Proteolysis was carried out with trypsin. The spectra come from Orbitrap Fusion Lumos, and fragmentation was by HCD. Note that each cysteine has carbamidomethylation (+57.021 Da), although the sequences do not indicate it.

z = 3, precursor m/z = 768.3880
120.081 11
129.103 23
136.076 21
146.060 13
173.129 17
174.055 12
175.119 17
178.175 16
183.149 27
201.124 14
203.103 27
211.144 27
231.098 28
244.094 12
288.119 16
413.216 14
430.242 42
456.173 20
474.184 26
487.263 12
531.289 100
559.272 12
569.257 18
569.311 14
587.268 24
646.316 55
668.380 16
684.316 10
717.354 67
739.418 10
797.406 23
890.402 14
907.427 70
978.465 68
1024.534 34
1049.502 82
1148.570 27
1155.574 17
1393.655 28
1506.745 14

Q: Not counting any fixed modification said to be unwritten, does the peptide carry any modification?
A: Yes, this peptide has oxidation to kynurenine on W16.

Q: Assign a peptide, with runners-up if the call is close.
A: TEGADIPIIGGMVAAW[+3.9949]ADTPSAR
Match probability: 0.90

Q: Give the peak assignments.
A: 175.119 y(1), 430.242 y(4), 531.289 y(5), 646.316 y(6), 717.354 y(7), 907.427 y(8), 978.465 y(9), 1049.502 y(10), 1148.570 y(11), 1393.655 y(14), 1506.745 y(15), 231.098 b(2), 288.119 b(3), 474.184 b(5), 587.268 b(6), 684.316 b(7), 797.406 b(8), 1024.534 b(11), 1155.574 b(12), 413.216 y(4)-17, 890.402 y(8)-17, 456.173 b(5)-18, 569.257 b(6)-18, 203.103 a(2), 559.272 a(6), 183.149 internal-IP-28, 211.144 internal-IP, 244.094 internal-GAD, 569.311 internal-PIIGGM

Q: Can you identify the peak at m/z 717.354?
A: The m/z 717.354 peak is y(7), meaning the last 7 residues (ADTPSAR), charge 1+.